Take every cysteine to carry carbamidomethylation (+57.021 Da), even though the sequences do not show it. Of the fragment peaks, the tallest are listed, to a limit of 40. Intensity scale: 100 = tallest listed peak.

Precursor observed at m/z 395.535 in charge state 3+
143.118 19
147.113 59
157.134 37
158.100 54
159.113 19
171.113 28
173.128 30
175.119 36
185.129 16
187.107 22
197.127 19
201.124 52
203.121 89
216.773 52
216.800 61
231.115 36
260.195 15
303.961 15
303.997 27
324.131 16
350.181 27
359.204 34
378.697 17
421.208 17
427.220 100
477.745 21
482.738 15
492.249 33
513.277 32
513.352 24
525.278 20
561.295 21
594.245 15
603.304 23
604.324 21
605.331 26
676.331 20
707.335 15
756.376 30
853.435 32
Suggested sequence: MVTPGHACAIK (prob. 99%)
Modified residues: only the fixed ones
Monoisotopic mass: 1183.5842 Da
Backbone bonds with an ion: 6 of 10
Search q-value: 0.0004
Species: Bos taurus
Fragment ions:
147.113  y1
203.121  a2
231.115  b2
260.195  y2
350.181  y6 2+
378.697  y7 2+
427.220  y8 2+
477.745  y9 2+
594.245  internal PGHACA
676.331  b7-H2O
756.376  y7
853.435  y8

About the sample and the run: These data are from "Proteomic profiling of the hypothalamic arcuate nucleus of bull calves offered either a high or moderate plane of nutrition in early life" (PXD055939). Sample species: Bos taurus. Experimental condition: material: hypothalamic arcuate nucleus. Peptides were produced with trypsin as the protease. Precursors were fragmented using HCD; instrument: Q Exactive HF.